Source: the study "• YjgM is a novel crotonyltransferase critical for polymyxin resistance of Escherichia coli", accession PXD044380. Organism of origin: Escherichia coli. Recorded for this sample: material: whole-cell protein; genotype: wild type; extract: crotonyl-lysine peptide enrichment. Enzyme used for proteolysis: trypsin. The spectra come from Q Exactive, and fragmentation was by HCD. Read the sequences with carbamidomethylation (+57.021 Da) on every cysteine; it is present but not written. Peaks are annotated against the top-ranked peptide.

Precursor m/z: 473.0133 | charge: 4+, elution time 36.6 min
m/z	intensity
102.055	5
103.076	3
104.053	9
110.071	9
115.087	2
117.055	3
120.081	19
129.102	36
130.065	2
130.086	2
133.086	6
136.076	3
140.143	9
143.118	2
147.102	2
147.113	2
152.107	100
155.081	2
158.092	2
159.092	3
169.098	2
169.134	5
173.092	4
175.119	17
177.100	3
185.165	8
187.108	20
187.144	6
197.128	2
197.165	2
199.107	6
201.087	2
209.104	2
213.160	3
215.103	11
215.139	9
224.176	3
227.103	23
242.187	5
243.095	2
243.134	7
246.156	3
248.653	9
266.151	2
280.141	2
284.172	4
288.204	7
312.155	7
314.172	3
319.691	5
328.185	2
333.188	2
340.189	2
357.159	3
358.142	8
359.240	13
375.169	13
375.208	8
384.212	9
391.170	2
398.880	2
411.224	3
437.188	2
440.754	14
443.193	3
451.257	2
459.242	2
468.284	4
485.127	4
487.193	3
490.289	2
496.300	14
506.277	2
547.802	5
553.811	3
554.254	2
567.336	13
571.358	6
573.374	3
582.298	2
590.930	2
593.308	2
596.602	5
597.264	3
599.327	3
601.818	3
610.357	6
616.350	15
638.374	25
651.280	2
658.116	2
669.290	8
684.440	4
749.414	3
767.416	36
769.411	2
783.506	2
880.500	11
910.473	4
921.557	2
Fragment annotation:
767.416: y7
638.374: y6
175.119: y1
496.300: y4
440.754: y8 2+
359.240: y3
567.336: y5
880.500: y8
104.053: immonium M
248.653: y4 2+
384.212: y7 2+
110.071: immonium H
375.208: y7-H2O 2+
358.142: internal-PEM
669.290: internal-PEMK[Crotonyl]D
288.204: y2
242.187: b2
547.802: y10 2+
319.691: y6 2+
102.055: immonium E
468.284: b4
910.473: b7
284.172: y5 2+
314.172: internal-IEA
599.327: b5
443.193: internal-MK[Crotonyl]D
411.224: internal-K[Crotonyl]DV
224.176: b2-H2O
490.289: y9 2+
158.092: y1-NH3
280.141: internal-AAH
451.257: b4-NH3
328.185: internal-DVI
582.298: b5-NH3
340.189: internal-LPE
Best candidate: KLPEMK[Crotonyl]DVIEAAHALR, 0.99
Modifications: crotonylation on K6; Molecular formula: C84H141N23O24S; Precursor mass error: +0.0 ppm; Matched intensity: 39%; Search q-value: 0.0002; Protein match: 1-phosphofructokinase (fruK, P0AEX1); Organism: Escherichia coli